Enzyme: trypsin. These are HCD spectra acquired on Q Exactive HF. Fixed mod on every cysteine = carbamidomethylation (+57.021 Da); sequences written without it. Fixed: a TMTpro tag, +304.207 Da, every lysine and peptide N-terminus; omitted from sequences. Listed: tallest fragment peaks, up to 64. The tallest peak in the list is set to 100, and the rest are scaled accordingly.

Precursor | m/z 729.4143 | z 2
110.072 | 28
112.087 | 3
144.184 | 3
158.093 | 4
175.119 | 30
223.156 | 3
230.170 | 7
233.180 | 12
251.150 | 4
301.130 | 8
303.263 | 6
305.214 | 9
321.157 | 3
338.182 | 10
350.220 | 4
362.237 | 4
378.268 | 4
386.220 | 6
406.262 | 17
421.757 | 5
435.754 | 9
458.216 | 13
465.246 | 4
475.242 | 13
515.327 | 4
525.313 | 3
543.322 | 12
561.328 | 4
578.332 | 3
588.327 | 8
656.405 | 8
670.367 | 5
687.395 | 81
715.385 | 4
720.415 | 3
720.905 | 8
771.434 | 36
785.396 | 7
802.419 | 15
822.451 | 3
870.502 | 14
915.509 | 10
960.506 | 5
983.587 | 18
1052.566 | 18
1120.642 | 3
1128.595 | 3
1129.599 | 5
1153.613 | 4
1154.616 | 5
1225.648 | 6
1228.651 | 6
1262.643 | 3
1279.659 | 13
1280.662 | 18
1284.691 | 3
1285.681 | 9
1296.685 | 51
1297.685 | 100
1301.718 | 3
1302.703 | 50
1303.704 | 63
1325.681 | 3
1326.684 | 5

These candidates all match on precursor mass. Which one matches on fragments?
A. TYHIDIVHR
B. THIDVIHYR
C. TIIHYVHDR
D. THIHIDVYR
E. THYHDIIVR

Select B (THIDVIHYR).

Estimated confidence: 99%
Assigned peaks: y1 175.12, y2 338.18, y3 475.24, y4 588.33, y5 687.40, y6 802.42, y7 915.51, y8 1052.57, b1 406.26, b2 543.32, b3 656.41, b4 771.43, b4(2+) 386.22, b5 870.50, b5(2+) 435.75, b6 983.59, b7 1120.64, y1-NH3 158.09, y2-NH3 321.16, y3-NH3 458.22, y5-NH3 670.37, y6-NH3 785.40, b2-H2O 525.31, a1 378.27, a2 515.33, precursor-H2O(2+) 720.42, precursor-NH3(2+) 720.91, internal HI-CO 223.16, internal HI 251.15, internal HY 301.13, internal VIH 350.22, internal HIDV 465.25, H immonium 110.07, R-NH3 immonium 112.09, cleaved tag 305.21